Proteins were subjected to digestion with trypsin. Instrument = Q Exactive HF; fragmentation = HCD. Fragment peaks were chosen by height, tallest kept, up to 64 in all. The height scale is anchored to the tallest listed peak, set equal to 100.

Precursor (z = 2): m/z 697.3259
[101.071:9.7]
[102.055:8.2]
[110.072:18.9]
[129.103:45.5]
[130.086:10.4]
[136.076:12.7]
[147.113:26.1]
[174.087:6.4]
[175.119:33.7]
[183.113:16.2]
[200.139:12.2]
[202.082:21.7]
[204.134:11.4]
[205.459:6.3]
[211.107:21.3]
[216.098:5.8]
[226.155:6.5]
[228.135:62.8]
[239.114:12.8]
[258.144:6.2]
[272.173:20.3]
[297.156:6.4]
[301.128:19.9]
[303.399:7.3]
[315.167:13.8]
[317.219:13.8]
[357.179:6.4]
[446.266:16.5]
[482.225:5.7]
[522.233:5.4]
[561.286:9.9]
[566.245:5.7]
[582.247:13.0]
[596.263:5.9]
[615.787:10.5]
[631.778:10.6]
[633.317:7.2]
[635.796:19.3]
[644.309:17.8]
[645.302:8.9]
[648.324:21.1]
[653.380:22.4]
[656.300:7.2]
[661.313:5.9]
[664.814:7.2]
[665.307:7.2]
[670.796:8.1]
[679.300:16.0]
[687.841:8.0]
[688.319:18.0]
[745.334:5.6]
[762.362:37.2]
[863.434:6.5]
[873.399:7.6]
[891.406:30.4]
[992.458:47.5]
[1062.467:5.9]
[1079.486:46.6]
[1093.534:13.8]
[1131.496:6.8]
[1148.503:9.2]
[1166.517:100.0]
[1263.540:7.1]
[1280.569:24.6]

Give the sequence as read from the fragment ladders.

The uncharged mass of the precursor at m/z 697.3259 (2+) is 1392.637 Da.

In the y series, reading runs from the C-terminus and begins at water plus a proton (19.018):
y1 147.113: +128.095 = K
y3 317.219: +170.106 = a gap that could be A + V, or G + L/I
y4 446.266: +129.047 = E
y5 561.286: +115.020 = D
y6 648.324: +87.038 = S
y7 762.362: +114.038 = N
y8 891.406: +129.044 = E
y9 992.458: +101.052 = T
y10 1079.486: +87.028 = S
y11 1166.517: +87.031 = S
y12 1280.569: +114.052 = N
Interval from the last y ion to the full peptide (MH+): 113.08 = L/I

b fragments, read from the N-terminus, starting with one proton (1.007):
b2 228.135: +227.128 = a gap that could be A + R, or L/I + N, or Q + V
b3 315.167: +87.032 = S

Sequence with mass gaps: LNSSTENSDE<170.106>K. L stands for leucine or isoleucine, which have the same mass.

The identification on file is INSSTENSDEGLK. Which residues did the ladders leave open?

GL weighs 170.106, for the gap of 170.106.
Peptide mass: 1392.637 Da (calculated).

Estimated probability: 99%
Ions assigned:
102.055  imm E
129.103  y1-H2O
130.086  y1-NH3
147.113  y1
174.087  int(NS-CO)
200.139  a2
202.082  int(NS)
211.107  b2-NH3
228.135  b2
297.156  b3-H2O
315.167  b3
317.219  y3
446.266  y4
561.286  y5
631.778  y12-H2O^2+
648.324  y6
688.319  precursor-H2O^2+
745.334  y7-NH3
762.362  y7
873.399  y8-H2O
891.406  y8
992.458  y9
1062.467  y10-NH3
1079.486  y10
1148.503  y11-H2O
1166.517  y11
1263.540  y12-NH3
1280.569  y12